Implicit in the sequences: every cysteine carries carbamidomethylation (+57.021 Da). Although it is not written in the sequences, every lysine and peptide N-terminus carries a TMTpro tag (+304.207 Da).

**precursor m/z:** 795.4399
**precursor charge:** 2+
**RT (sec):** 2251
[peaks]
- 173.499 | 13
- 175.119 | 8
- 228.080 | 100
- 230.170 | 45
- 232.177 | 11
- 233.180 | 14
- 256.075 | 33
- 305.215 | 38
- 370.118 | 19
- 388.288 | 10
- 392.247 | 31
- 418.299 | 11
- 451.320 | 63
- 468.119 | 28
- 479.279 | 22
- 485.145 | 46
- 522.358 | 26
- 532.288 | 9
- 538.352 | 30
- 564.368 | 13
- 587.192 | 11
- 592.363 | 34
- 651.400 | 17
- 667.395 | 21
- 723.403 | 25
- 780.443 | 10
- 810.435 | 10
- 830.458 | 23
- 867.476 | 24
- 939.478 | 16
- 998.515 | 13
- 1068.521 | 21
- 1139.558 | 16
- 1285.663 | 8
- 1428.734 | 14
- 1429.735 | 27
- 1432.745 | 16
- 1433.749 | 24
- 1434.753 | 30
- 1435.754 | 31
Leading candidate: SSLMSEEAK 99%
PTMs: only the fixed ones | Monoisotopic mass: 1588.8628 Da | Matched intensity: 39% | Source protein: Syntaxin-8 (Stx8, Q9Z2Q7) | Position in protein: 109-117 | Species: Rattus norvegicus
Assignments:
* 451.320 = y(1)
* 305.215 = tag ion
* 592.363 = b(3)
* 392.247 = b(1)
* 522.358 = y(2)
* 723.403 = b(4)
* 867.476 = y(5)
* 479.279 = b(2)
* 1068.521 = b(7)
* 651.400 = y(3)
* 939.478 = b(6)
* 1139.558 = b(8)
* 564.368 = a(3)
* 998.515 = y(6)
* 780.443 = y(4)
* 810.435 = b(5)

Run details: Sample origin: Rattus norvegicus. Protease: trypsin. Tandem mass spectra were obtained on Orbitrap Fusion by means of HCD fragmentation.